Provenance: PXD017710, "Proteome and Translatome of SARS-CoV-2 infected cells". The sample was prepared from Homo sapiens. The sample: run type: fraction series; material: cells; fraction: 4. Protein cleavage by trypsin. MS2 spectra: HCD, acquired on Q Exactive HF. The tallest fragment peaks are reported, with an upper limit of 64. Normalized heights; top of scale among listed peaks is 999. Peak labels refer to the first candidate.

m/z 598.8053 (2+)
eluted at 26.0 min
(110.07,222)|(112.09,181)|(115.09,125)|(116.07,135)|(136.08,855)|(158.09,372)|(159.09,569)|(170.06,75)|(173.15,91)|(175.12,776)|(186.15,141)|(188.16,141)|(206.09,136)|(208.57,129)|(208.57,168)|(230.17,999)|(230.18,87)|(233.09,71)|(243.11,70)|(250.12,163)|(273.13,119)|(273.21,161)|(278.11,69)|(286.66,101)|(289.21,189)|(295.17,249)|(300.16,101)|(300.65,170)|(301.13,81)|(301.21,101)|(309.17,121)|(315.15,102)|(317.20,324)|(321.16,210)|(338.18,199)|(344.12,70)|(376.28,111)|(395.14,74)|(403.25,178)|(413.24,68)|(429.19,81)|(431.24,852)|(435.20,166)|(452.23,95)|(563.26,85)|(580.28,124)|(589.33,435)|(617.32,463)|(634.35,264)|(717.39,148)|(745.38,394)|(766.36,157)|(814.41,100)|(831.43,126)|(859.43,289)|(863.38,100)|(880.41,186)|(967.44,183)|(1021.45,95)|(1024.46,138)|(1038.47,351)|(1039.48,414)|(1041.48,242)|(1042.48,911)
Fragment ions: {"175.12": "y1", "338.18": "y2", "452.23": "y3", "580.28": "y4", "766.36": "y5", "880.41": "y6", "317.20": "b1", "431.24": "b2", "617.32": "b3", "745.38": "b4", "859.43": "b5", "158.09": "y1-NH3", "321.16": "y2-NH3", "435.20": "y3-NH3", "563.26": "y4-NH3", "863.38": "y6-NH3", "413.24": "b2-H2O", "289.21": "a1", "403.25": "a2", "589.33": "a3", "717.39": "a4", "831.43": "a5", "243.11": "internal-QN", "250.12": "internal-NY-CO", "273.13": "internal-NW-CO", "278.11": "internal-NY", "301.13": "internal-NW", "315.15": "internal-WQ", "429.19": "internal-NWQ", "112.09": "R-NH3 immonium", "136.08": "Y immonium", "159.09": "W immonium", "230.17": "tag ion"}
Call: [TMT6plex]-SNWQNYR [firm, 99%]
Modifications: a TMT 6/10/11-plex tag on the N-terminus | Molecular formula: C50[13C]4H78N15[15N]O15 | Mass error: +2.0 ppm | Explained intensity: 63% | Bonds covered: 6 of 6 | Protein match: Thyroid hormone receptor-associated protein 3 (THRAP3, Q9Y2W1) | Residues: 109-115